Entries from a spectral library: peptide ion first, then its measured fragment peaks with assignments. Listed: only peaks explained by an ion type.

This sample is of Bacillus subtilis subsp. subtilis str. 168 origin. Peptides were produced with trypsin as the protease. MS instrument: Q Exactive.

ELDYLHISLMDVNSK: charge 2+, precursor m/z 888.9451
BEGIN PEAKS
110.07 530 [immonium H]
129.10 767 [y1-H2O]
130.09 356 [y1-NH3]
136.08 999 [immonium Y]
147.11 645 [y1]
215.14 534 [a2]
234.15 483 [y2]
243.13 372 [b2]
340.15 377 [b3-H2O]
348.19 548 [y3]
358.16 350 [b3]
429.25 560 [y4-H2O]
447.26 386 [y4]
771.37 569 [b6]
893.44 735 [y8]
1006.53 487 [y9]
1143.59 493 [y10]
END PEAKS
Est. probability: 99%

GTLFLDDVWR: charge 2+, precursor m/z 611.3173
BEGIN PEAKS
120.08 363 [immonium F]
131.08 104 [a2]
159.08 147 [b2]
175.12 148 [y1]
233.16 403 [internal-LF-CO]
254.15 999 [b3-H2O]
261.16 143 [internal-LF]
272.16 221 [b3]
361.20 107 [y2]
460.26 192 [y3]
575.29 183 [y4]
690.32 693 [y5]
803.40 956 [y6]
950.47 988 [y7]
END PEAKS
Est. probability: 99%

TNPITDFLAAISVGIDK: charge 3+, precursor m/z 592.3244
BEGIN PEAKS
120.08 830 [immonium F]
147.11 212 [y1]
183.15 480 [internal-PI-CO]
211.14 174 [internal-PI]
216.10 447 [b2]
262.14 447 [y2]
325.19 111 [internal-NPI]
375.23 112 [y3]
427.22 282 [internal-PITD]
432.25 778 [y4]
531.31 206 [y5]
618.35 999 [y6]
731.43 283 [y7]
789.38 417 [b7]
802.46 712 [y8]
873.50 585 [y9]
END PEAKS
Est. probability: 99%

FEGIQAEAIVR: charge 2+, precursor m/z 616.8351
BEGIN PEAKS
101.07 77 [immonium Q]
102.06 94 [immonium E]
120.08 999 [immonium F]
143.12 226 [internal-GI-CO]
171.11 62 [internal-GI]
175.12 206 [y1]
187.07 52 [internal-EG]
249.12 613 [a2]
257.16 41 [y2-NH3]
274.19 64 [y2]
277.12 558 [b2]
299.17 43 [internal-GIQ]
334.14 646 [b3]
458.31 191 [y4]
587.35 215 [y5]
658.39 424 [y6]
768.44 69 [y7-H2O]
769.42 135 [y7-NH3]
786.45 750 [y7]
956.55 717 [y9]
END PEAKS
Est. probability: 99%